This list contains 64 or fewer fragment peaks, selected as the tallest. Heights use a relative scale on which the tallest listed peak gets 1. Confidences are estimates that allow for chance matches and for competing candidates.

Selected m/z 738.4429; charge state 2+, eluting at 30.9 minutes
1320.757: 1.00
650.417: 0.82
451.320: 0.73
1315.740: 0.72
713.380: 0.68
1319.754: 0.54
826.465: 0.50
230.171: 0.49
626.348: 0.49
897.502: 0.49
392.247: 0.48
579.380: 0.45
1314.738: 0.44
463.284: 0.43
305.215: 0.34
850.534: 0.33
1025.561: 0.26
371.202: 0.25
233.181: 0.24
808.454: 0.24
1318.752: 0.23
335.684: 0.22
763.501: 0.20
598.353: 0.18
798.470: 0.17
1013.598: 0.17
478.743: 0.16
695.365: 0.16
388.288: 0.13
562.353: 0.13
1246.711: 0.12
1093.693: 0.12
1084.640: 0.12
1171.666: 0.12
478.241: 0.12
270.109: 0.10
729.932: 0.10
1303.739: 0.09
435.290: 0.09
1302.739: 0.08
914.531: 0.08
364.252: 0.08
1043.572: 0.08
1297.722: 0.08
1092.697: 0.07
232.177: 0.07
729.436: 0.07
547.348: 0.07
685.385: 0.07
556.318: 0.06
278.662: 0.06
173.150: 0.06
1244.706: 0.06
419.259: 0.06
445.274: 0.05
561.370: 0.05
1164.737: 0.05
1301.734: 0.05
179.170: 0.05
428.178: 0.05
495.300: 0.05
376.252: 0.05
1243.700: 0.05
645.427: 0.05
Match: [TMTpro]-SAYSIAQK[TMTpro] - confident
Modifications: a TMTpro tag on the N-terminus and a TMTpro tag on K8
Calculated monoisotopic mass: 1474.8641 Da
Error: +4.9 ppm
Backbone bonds with an ion: 7 of 7
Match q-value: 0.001
Specificity: one end was not made by the enzyme
Annotation: 305.215 tag ion, 364.252 a1, 392.247 b1, 435.290 a2, 445.274 b2-H2O, 451.320 y1, 463.284 b2, 561.370 y2-H2O, 562.353 y2-NH3, 579.380 y2, 598.353 a3, 626.348 b3, 650.417 y3, 685.385 a4, 695.365 b4-H2O, 713.380 b4, 729.436 prec-H2O++, 729.932 prec-NH3++, 763.501 y4, 798.470 a5, 808.454 b5-H2O, 826.465 b5, 850.534 y5, 897.502 b6, 1013.598 y6, 1025.561 b7, 1084.640 y7

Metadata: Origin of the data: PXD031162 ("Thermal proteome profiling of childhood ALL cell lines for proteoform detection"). The analysed material came from Homo sapiens. Sample details: material: cells; health: childhood B cell precursor acute lymphoblastic leukemia; extract: soluble protein after heat treatment; fraction: 57. The proteins had been digested by trypsin. Mass spectrometer Q Exactive HF, fragmentation HCD.